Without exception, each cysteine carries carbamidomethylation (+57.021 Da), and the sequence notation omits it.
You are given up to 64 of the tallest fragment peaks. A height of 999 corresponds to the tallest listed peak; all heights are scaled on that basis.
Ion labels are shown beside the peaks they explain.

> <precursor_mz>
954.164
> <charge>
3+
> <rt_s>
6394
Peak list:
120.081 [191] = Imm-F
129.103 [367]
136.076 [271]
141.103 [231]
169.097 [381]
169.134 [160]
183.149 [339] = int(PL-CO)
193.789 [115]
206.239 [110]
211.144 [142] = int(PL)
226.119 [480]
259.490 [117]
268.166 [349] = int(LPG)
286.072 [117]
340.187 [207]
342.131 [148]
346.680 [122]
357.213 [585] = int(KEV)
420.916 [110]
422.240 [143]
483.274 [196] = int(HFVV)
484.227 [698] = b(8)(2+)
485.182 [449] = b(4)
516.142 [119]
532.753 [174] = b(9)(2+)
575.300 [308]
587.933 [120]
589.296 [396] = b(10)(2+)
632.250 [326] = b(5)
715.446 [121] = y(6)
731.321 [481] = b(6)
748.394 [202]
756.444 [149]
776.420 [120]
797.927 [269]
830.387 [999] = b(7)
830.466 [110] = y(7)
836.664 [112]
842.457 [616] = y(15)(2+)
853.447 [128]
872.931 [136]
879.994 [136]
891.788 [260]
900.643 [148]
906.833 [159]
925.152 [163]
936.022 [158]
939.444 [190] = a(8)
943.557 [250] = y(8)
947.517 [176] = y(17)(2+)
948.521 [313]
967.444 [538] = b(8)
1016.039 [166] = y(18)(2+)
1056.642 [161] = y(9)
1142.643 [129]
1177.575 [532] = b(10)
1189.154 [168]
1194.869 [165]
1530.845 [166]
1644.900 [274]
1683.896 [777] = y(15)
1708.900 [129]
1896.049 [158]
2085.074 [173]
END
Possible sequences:
1. [+42.0106]-SSMHFVVHPLPGTEDQLIDRLKEVA: very likely, 90%
Theoretical neutral mass: 2859.4589 Da
Intensity explained: 55%
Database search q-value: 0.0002
Taxon: Trichoplusia ni
Observed mass: 2859.470 Da

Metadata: The sample was taken from Trichoplusia ni. Conditions of this sample: strain: High Five cells; material: purified recombinant human UBR4/KCMF1/CALM1 complex with copurified insect proteins; extract: HisTrap affinity and size-exclusion purification. Proteins were subjected to digestion with Asp-N. Setup: Orbitrap Exploris 480, HCD.